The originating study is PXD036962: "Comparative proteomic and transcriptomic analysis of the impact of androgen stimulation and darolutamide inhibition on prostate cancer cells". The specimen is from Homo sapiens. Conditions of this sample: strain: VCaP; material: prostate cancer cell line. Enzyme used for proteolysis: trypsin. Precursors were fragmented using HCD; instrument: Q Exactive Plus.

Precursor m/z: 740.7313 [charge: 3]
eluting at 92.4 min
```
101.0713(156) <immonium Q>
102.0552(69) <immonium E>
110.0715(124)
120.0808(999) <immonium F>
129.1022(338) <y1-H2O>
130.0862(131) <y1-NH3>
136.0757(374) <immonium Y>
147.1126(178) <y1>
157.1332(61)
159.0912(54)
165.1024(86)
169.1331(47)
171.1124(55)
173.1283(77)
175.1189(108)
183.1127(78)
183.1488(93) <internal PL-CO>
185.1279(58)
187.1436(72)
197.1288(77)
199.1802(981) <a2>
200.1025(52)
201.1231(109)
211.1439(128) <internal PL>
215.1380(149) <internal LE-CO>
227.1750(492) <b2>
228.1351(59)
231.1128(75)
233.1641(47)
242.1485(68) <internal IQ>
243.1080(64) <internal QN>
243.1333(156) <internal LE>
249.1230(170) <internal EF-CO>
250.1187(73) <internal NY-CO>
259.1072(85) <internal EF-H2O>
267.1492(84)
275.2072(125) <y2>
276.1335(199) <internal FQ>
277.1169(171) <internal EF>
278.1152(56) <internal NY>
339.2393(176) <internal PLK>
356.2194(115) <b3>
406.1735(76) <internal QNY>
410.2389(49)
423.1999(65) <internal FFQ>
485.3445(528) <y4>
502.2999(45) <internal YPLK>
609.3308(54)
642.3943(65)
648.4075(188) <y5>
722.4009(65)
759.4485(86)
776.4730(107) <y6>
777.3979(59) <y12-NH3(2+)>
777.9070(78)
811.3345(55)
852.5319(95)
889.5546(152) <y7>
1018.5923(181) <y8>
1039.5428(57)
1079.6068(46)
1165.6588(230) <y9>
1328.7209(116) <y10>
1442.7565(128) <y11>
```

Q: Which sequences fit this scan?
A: LLEFFQNYFEIQYPLKK, probability 99%

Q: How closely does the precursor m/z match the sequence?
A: The m/z calculates to 740.7295, so the error is +2.4 ppm.

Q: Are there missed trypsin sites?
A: Total missed: 1 (after K16).

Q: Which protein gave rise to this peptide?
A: Leucyl-cystinyl aminopeptidase (LNPEP, Q9UIQ6), residues 400 to 416.

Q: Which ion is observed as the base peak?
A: The annotation at m/z 120.0808 is immonium F, which stands for the immonium ion of phenylalanine.